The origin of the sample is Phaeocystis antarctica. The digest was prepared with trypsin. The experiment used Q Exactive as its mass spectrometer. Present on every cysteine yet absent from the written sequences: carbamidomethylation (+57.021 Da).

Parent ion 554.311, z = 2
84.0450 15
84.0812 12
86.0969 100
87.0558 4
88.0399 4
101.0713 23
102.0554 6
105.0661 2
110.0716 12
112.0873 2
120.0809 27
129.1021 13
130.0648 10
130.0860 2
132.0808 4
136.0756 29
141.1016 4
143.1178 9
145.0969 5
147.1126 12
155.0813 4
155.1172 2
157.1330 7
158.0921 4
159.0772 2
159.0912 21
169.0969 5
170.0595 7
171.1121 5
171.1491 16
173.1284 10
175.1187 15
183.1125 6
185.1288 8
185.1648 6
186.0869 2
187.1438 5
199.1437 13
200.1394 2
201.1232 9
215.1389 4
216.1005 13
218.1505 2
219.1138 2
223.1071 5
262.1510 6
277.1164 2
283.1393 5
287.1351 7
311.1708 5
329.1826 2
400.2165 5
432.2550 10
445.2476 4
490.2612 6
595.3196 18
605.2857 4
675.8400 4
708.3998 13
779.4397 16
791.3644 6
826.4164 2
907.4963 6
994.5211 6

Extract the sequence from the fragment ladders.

Precursor neutral mass is 1106.607 Da (m/z 554.311, charge state 2+).

y ladder (C-terminus first), start = water + proton (19.018):
y1 175.1187: +156.1009 = R
y2 262.1510: +87.0323 = S
y4 432.2550: +170.1040 = tentatively A + V, or G + L/I, order unknown
y5 595.3196: +163.0646 = Y
y6 708.3998: +113.0802 = L/I
y7 779.4397: +71.0399 = A
y8 907.4963: +128.0566 = Q
y9 994.5211: +87.0248 = S
Between the last y ion and the whole peptide (MH+): 113.09 = L/I

b series read N-terminus first; origin at a proton (1.007):
b2 201.1232: +200.1159 = tentatively L/I + S, or T + V, order unknown
b3 329.1826: +128.0594 = Q
b4 400.2165: +71.0339 = A

Result: LSQALY<gap 170.1040>SR, incomplete where a mass is shown. L = Leu or Ile.

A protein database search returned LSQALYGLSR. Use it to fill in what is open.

- GL: calculated 170.106, observed 170.1040
Peptide mass: 1106.608 Da (calculated).

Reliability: secure
Annotation: 84.05 = Imm-Q-NH3, 86.10 = Imm-L/I, 101.07 = Imm-Q, 112.09 = Imm-R-NH3, 136.08 = Imm-Y, 143.12 = internal GL-CO, 157.13 = internal AL-CO, 158.09 = y1-NH3, 171.11 = internal GL, 173.13 = a2, 175.12 = y1, 183.11 = b2-H2O, 185.13 = internal AL, 201.12 = b2, 262.15 = y2, 287.14 = internal SQA, 311.17 = b3-H2O, 329.18 = b3, 400.22 = b4, 432.26 = y4, 445.25 = y8-H2O(2+), 595.32 = y5, 708.40 = y6, 779.44 = y7, 907.50 = y8, 994.52 = y9